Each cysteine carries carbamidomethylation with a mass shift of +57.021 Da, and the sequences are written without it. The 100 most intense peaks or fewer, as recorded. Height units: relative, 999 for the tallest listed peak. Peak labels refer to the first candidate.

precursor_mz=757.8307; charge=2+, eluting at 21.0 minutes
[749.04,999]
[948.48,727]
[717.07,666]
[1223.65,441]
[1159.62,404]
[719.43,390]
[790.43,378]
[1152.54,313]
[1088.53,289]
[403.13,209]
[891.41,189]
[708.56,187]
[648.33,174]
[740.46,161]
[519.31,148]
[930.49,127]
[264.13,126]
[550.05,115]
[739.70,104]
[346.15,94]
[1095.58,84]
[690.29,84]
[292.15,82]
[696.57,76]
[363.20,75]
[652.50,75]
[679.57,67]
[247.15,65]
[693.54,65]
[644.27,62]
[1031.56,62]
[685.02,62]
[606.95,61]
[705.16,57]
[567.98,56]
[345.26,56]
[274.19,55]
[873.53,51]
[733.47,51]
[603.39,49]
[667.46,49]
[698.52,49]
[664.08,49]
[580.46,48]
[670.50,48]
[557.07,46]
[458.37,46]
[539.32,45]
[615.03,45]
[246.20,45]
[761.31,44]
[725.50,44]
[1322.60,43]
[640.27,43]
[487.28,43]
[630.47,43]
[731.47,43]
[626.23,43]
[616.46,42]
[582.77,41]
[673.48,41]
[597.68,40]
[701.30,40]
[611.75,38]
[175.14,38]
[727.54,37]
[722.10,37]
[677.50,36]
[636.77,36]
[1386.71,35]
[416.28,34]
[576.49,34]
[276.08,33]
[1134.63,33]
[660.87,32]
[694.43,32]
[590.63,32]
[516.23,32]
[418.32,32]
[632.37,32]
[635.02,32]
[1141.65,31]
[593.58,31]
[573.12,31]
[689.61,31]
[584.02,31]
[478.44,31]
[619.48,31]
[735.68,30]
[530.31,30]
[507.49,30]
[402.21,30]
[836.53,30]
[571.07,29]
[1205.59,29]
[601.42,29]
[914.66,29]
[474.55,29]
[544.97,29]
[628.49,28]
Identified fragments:
175.14 → y1
418.32 → y3
519.31 → y4
648.33 → y5
719.43 → y6
790.43 → y7
891.41 → y8
948.48 → y9
1095.58 → y10
1152.54 → y11
1223.65 → y12
1386.71 → y13
292.15 → b2
363.20 → b3
873.53 → y8-H2O
930.49 → y9-H2O
1205.59 → y12-H2O
274.19 → b2-H2O
345.26 → b3-H2O
346.15 → b3-NH3
402.21 → b4-H2O
403.13 → b4-NH3
1322.60 → b13-H2O
264.13 → a2
749.04 → prec-H2O++
Rank 1: QYAGM(ox)GTAAETNER, 0.99
Mods: oxidation on M5 | Chemical formula: C60H95N19O25S | Mass error: +0.1 ppm | Bond coverage: 12 of 13 | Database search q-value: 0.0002 | Stretches of unproven order: N12-E13

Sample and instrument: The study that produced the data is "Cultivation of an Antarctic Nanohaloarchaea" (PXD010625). Recorded for this sample: run type: fraction series; organism: Candidatus Nanohaloarchaeum antarcticus with Halorubrum lacusprofundi (enrichment co-culture); material: cells (whole cell protein extract); extract: SDS-PAGE gel slice, in-gel trypsin digest; fraction: gel slice 52-95 kDa. Digestion was done with trypsin. The peptides were measured on Orbitrap Fusion Lumos. Fragment m/z values are accurate only to about 0.5.